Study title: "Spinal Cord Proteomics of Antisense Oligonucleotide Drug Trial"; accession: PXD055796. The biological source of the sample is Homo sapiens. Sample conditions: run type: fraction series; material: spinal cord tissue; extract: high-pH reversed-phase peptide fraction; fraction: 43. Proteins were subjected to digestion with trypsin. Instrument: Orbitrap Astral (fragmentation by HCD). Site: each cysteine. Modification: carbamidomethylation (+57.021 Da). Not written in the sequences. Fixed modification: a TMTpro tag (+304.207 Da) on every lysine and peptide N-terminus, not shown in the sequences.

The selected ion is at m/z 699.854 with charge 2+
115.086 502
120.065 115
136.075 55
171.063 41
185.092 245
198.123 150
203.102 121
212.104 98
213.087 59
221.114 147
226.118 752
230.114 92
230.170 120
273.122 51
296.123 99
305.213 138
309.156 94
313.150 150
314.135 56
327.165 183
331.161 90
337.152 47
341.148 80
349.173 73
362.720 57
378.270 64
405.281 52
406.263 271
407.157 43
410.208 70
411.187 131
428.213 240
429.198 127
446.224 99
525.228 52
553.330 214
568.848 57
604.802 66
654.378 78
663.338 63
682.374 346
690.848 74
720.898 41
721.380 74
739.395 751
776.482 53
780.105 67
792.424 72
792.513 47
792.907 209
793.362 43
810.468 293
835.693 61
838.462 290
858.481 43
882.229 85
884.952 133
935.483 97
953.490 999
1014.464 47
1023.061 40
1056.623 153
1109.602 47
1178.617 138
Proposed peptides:
* TFEGVDPQTT [99%]
Formula: C55[13C]7H96N12[15N]2O22; Intensity explained: 68%; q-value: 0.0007; Measured neutral mass: 1397.693 Da; Peptide ends: one end was not made by the enzyme
Ions assigned: {"y1+": 120.065, "int DP-CO": 185.092, "int PQ-CO": 198.123, "y2-H2O+": 203.102, "int QT-H2O": 212.104, "int DP": 213.087, "y2+": 221.114, "int PQ": 226.118, "int QT": 230.114, "cleaved tag": 305.213, "int PQT-H2O": 309.156, "int PQT": 327.165, "y3-H2O+": 331.161, "int DPQ": 341.148, "y3+": 349.173, "a1+": 378.270, "b1+": 406.263, "y4-H2O+": 428.213, "y4-NH3+": 429.198, "y4+": 446.224, "b2+": 553.330, "a3+": 654.378, "b3+": 682.374, "precursor-H2O++": 690.848, "b4-H2O+": 721.380, "b4+": 739.395, "a5+": 810.468, "b5+": 838.462, "b6-H2O+": 935.483, "b6+": 953.490}